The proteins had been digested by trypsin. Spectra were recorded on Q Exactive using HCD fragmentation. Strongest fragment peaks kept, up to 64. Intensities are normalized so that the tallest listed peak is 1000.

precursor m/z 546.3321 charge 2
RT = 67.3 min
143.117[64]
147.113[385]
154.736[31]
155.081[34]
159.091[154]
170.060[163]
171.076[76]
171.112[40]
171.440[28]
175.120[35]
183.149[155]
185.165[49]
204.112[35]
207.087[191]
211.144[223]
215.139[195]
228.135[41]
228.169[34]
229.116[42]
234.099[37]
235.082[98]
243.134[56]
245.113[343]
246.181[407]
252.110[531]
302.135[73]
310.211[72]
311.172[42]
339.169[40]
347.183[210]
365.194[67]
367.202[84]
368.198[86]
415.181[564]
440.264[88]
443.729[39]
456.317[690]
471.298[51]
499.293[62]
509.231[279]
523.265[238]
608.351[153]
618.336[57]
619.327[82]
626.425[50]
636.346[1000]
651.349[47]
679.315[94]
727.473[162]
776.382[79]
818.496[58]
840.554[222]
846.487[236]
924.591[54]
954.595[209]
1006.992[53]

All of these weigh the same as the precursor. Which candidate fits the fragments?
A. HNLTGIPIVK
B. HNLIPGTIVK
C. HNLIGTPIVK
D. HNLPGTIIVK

A, that is, HNLTGIPIVK. Count the b and y ions that match: 13 for A, 9 for B, 11 for C and 9 for D.

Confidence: 99%
Explained peaks: 147.113 y1 | 246.181 y2 | 456.317 y4 | 626.425 y6 | 727.473 y7 | 840.554 y8 | 954.595 y9 | 252.110 b2 | 365.194 b3 | 523.265 b5 | 636.346 b6 | 367.202 b7^2 | 846.487 b8 | 228.169 y2-H2O | 234.099 b2-H2O | 235.082 b2-NH3 | 347.183 b3-H2O | 618.336 b6-H2O | 619.327 b6-NH3 | 608.351 a6 | 143.117 internal GI-CO | 171.112 internal GI | 183.149 internal IP-CO | 211.144 internal IP | 215.139 internal LT | 228.135 internal NL | 310.211 internal PIV